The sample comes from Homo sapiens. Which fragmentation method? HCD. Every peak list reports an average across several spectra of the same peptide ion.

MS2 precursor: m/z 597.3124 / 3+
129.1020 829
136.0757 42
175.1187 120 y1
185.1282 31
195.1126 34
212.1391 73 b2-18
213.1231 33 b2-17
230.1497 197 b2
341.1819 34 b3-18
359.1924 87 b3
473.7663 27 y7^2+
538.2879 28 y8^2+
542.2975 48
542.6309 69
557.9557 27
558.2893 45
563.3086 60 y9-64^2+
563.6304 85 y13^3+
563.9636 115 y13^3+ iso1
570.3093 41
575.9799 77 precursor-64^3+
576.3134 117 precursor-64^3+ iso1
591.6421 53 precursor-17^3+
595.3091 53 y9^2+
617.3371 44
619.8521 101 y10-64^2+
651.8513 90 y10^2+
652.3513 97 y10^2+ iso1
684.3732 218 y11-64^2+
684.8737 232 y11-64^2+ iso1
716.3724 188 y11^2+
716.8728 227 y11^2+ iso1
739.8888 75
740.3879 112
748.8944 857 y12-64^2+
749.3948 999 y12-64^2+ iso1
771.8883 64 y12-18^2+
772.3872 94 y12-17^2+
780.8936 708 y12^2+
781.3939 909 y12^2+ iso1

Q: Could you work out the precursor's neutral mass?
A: Using (m/z − 1.00728) × 3, the mass is 1788.915 Da.

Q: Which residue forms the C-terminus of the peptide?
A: Arginine, R.

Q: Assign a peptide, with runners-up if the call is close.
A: TKEEINELNRM[Oxidation]IQR - very strong, 99%